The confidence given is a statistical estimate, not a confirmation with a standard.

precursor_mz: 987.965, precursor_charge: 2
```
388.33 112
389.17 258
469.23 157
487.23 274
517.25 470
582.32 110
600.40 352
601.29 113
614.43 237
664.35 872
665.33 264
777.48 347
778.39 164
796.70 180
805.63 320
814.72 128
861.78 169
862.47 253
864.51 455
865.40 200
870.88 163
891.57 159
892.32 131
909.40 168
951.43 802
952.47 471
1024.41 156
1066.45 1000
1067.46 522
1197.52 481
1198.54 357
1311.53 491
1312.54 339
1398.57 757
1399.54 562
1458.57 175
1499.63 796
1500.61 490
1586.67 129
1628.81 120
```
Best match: YAIQTSNMDSSLFQVDR
P(correct): 0.99
Close rivals: none found
Molecular formula: C84H131N23O30S
Calculated mass: 1973.9153 Da
Matched intensity: 77%
Backbone bonds with an ion: 13 of 16
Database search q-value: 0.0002
Neutral mass: 1973.915 Da
Assigned peaks:
```
388.33 112 none
389.17 258 y3
469.23 157 none
487.23 274 none
517.25 470 y4
582.32 110 none
600.40 352 none
601.29 113 none
614.43 237 none
664.35 872 y5
665.33 264 y5 isotope
777.48 347 y6
778.39 164 none
796.70 180 none
805.63 320 none
814.72 128 y14^2
861.78 169 none
862.47 253 none
864.51 455 y7
865.40 200 y7 isotope
870.88 163 y15^2
891.57 159 none
892.32 131 none
909.40 168 b8
951.43 802 y8
952.47 471 y8 isotope
1024.41 156 b9
1066.45 1000 y9
1067.46 522 y9 isotope
1197.52 481 y10
1198.54 357 none
1311.53 491 y11
1312.54 339 y11 isotope
1398.57 757 y12
1399.54 562 y12 isotope
1458.57 175 b13
1499.63 796 y13
1500.61 490 y13 isotope
1586.67 129 b14
1628.81 120 none
```

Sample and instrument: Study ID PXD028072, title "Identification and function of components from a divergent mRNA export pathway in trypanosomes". The sample was taken from Trypanosoma cruzi Dm28c. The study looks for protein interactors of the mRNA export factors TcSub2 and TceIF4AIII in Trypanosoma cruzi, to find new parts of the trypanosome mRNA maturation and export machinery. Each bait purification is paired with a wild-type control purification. Sample details: strain: Dm28c; genotype: wild type. The digestion used trypsin. The instrument was LTQ Orbitrap XL ETD. Fragment tolerance: 0.5 m/z.